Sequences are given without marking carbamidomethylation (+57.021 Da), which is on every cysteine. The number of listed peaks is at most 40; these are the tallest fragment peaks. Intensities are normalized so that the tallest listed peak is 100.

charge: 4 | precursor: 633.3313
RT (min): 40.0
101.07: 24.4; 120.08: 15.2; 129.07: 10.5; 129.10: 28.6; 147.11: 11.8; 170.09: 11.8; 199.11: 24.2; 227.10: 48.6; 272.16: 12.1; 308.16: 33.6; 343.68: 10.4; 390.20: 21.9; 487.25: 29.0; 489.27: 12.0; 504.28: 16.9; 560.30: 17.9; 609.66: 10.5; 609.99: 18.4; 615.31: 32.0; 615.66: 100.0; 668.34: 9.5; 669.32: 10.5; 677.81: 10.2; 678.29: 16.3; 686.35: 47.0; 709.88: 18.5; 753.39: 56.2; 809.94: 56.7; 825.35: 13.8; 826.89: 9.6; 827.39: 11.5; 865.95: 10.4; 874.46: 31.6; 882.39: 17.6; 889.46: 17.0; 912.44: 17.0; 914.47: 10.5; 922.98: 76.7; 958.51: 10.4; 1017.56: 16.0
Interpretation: DKGSVQAPEISSNSIKDTLAVNEK (confidence 99%)
Mods: none
Chemical formula: C106H180N30O41
Monoisotopic mass: 2529.2922 Da
Matched intensity: 79%
Organism: Homo sapiens
Measured neutral mass: 2529.296 Da
Order taken from the database: D1-V5, S12-I15, D17-L19, N22-E23
Annotation: Q immonium 101.07, y1-H2O 129.10, y1 147.11, b2-NH3 227.10, b6^2 308.16, b7^2 343.68, y3 390.20, b5 487.25, y4 489.27, y5 560.30, b6 615.31, y17^3 615.66, b7-H2O 668.34, b7-NH3 669.32, b7 686.35, y13^2 709.88, y14^2 753.39, y15^2 809.94, y16-NH3^2 865.95, y16^2 874.46, y8 889.46, b9 912.44, y17-NH3^2 914.47, y17^2 922.98, y18^2 958.51, y9 1017.56

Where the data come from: The origin of the sample is Homo sapiens. The digesting enzyme was trypsin. The fragments were produced by HCD.